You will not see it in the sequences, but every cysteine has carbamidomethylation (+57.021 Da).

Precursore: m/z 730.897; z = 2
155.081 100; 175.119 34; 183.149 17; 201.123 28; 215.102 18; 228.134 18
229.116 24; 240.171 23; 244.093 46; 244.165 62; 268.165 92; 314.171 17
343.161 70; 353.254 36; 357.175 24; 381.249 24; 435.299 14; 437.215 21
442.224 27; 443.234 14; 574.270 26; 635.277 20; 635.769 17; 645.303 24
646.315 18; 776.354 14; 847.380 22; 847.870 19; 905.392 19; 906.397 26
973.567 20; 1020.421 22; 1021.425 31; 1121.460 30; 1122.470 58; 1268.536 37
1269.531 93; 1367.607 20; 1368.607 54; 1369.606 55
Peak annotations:
y2: 244.165
y8: 973.567
b2: 229.116
b3: 357.175
b5: 635.277
a2: 201.123
Rank 1: VEQMFQILLDPK
Certainty: probable, 90%
Alternative assignments: none in contention
Molecular formula: C67H109N15O19S | Backbone bonds with an ion: 5 of 11 | Measured neutral mass: 1459.779 Da | Residues the ladder does not order: V1-E2, Q6-D10, P11-K12
Probably co-isolated: GPLLVQDVVFTDEMAHFDR, charge 3, m/z 730.36; its peaks: b2 155.081, y1 175.119, b3 268.165, b4 381.249, y3 437.215, y4 574.270, y5 645.303, y7 905.392, y8 1020.421, y9 1121.460, y10 1268.536, y11 1367.607

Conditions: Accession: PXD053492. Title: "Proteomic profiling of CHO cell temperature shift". The biological source of the sample is Cricetulus griseus. Sample conditions: strain: CHO-K1 (monoclonal antibody producing); material: cells; medium: SFM-II; treatment: 37 °C (no shift). The digest was prepared with trypsin. Data were collected with HCD fragmentation on Orbitrap Eclipse.